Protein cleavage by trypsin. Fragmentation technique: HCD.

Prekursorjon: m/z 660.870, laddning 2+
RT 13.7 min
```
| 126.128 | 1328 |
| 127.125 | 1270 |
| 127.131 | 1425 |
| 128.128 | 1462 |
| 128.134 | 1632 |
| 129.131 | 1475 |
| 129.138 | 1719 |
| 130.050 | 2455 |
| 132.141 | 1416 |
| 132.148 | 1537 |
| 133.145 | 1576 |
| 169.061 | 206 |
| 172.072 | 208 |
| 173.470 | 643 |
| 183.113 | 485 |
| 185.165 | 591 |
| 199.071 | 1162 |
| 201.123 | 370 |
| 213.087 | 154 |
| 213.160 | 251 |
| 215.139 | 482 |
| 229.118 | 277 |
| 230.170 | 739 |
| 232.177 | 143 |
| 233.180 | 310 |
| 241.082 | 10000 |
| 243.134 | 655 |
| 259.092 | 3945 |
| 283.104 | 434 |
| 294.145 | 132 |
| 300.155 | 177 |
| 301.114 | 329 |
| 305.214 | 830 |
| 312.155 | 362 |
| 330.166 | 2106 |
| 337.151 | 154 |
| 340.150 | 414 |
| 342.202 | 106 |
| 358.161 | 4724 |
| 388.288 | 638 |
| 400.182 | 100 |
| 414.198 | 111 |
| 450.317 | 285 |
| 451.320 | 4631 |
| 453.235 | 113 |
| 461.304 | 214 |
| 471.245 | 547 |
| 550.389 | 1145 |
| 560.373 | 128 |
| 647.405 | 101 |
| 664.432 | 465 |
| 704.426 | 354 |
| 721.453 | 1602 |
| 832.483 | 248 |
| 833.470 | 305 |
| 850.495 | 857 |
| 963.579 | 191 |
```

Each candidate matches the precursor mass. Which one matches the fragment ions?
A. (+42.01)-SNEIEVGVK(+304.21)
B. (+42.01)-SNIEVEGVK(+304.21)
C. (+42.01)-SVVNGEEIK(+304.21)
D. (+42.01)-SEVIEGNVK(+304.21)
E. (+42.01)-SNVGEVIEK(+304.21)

It's D: (+42.01)-SEVIEGNVK(+304.21). Per candidate, the matched b and y ions number 3 for A, 3 for B, 3 for C, 10 for D and 3 for E.

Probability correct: 0.99
What each peak is:
mz,ion
451.320,y_1 +K(+304.21)
550.389,y_2 +V
664.432,y_3 +N
721.453,y_4 +G
850.495,y_5 +E
963.579,y_6 +I
130.050,b_1 +(+42.01)-S
259.092,b_2 +E
358.161,b_3 +V
471.245,b_4 +I
647.405,y_3-17
704.426,y_4-17
832.483,y_5-18
833.470,y_5-17
241.082,b_2-18
340.150,b_3-18
453.235,b_4-18
330.166,a_3
172.072,int(GN)
185.165,int(VI-28)
201.123,int(EV-28)
213.160,int(VI)
215.139,int(IE-28)
229.118,int(EV)
243.134,int(IE)
283.104,int(EGN-18)
300.155,int(IEG)
301.114,int(EGN)
342.202,int(EVI)
400.182,int(EGNV)
414.198,int(IEGN)
305.214,whole tag